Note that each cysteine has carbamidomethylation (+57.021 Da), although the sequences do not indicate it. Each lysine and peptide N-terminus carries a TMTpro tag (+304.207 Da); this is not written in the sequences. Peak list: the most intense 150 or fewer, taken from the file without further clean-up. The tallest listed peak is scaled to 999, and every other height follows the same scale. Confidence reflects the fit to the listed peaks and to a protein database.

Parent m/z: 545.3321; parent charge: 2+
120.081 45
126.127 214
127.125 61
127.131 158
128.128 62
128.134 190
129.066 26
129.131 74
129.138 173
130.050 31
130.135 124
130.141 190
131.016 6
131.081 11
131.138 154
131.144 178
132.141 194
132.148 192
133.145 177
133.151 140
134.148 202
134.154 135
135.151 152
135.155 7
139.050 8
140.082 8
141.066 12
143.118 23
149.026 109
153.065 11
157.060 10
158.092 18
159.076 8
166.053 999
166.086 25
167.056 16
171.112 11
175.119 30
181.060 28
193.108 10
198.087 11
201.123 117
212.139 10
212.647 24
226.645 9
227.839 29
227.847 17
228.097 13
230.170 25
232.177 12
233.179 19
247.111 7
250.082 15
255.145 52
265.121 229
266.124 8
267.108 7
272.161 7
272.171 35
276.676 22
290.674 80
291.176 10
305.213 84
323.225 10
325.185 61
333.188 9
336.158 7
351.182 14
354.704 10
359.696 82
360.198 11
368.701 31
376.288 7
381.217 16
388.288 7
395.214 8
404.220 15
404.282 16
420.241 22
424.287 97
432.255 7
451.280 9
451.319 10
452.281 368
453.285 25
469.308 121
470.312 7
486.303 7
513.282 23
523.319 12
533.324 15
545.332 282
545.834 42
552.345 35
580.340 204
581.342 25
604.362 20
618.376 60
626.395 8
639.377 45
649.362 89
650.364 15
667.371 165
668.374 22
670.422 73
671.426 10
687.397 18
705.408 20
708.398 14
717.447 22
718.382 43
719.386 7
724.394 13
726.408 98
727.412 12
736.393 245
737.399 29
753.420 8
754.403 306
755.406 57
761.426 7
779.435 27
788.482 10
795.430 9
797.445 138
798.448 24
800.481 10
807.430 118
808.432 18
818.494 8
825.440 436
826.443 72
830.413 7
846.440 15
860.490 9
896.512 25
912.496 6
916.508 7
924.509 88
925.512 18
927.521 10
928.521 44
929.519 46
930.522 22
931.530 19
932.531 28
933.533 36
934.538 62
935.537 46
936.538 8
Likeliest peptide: DLATLPR - good, 90%
Formula: C42[13C]7H85N11[15N]2O14
Theoretical neutral mass: 1088.6514 Da
Precursor error: -1.7 ppm
Share of listed intensity explained: 37%
From protein: Protein Daple (CCDC88C, Q9P219)
Residues the ladder does not order: none
Ion assignments: 126.127 [reporter ion] | 127.125 [reporter ion] | 127.131 [reporter ion] | 128.128 [reporter ion] | 128.134 [reporter ion] | 129.131 [reporter ion] | 129.138 [reporter ion] | 130.135 [reporter ion] | 130.141 [reporter ion] | 131.138 [reporter ion] | 131.144 [reporter ion] | 132.141 [reporter ion] | 132.148 [reporter ion] | 133.145 [reporter ion] | 133.151 [reporter ion] | 134.148 [reporter ion] | 134.154 [reporter ion] | 135.151 [reporter ion] | 135.155 [reporter ion] | 158.092 [y1-NH3+] | 175.119 [y1+] | 255.145 [y2-NH3+] | 272.171 [y2+] | 305.213 [intact tag] | 420.241 [b1+] | 486.303 [y4+] | 533.324 [b2+] | 545.332 [precursor++] | 545.834 [precursor++ isotope] | 604.362 [b3+] | 670.422 [y6+] | 671.426 [y6+ isotope] | 687.397 [b4-H2O+] | 705.408 [b4+] | 800.481 [b5-H2O+] | 818.494 [b5+]

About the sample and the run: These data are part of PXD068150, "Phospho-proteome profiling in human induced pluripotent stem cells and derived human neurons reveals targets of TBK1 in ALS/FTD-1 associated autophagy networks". The specimen is from Homo sapiens. Sample details: method: TMTpro 18-plex, Orbitrap HCD MS2. Proteins were digested with trypsin. For these spectra the fragmentation method was HCD.